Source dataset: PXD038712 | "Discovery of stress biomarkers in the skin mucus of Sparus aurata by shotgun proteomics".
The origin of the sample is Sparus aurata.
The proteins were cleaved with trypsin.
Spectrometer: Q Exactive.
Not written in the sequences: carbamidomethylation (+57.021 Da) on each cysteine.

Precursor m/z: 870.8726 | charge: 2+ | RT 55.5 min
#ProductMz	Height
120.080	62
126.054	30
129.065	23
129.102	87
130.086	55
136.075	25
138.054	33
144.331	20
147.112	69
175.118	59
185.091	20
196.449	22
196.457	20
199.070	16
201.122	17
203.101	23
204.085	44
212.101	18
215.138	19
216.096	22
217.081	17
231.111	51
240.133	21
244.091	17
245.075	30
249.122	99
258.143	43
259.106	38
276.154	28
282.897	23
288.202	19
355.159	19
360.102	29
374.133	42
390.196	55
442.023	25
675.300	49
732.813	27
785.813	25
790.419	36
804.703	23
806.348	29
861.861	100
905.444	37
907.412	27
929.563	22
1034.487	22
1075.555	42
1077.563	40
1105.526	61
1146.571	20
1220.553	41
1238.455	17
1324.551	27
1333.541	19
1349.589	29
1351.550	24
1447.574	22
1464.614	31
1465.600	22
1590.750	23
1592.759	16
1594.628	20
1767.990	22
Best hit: EFDEDAEDRMINEK
ID confidence: firm, 99%
Modified residues: none | Chemical formula: C71H109N19O30S | Mass error: -0.1 ppm | Bond coverage: 12 of 13 | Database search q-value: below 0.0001 | Protein: Septin 9a (SEPTIN9, A0A671XAH9) | Observed mass: 1739.731 Da | Order not fixed by the main ion series: R9-M10
Interpreted peaks: 147.112 is y1 | 276.154 is y2 | 390.196 is y3 | 790.419 is y6 | 905.444 is y7 | 1034.487 is y8 | 1105.526 is y9 | 1220.553 is y10 | 1349.589 is y11 | 675.300 is y11^2 | 1464.614 is y12 | 732.813 is y12^2 | 806.348 is y13^2 | 1238.455 is b10 | 1351.550 is b11 | 1594.628 is b13 | 129.102 is y1-H2O | 130.086 is y1-NH3 | 258.143 is y2-H2O | 259.106 is b2-H2O | 374.133 is b3-H2O | 1333.541 is b11-H2O | 1447.574 is b12-H2O | 249.122 is a2 | 861.861 is prec-H2O^2 | 216.096 is int. NE-CO | 217.081 is int. DE-CO | 244.091 is int. NE | 245.075 is int. DE | 360.102 is int. DED | 120.080 is Imm-F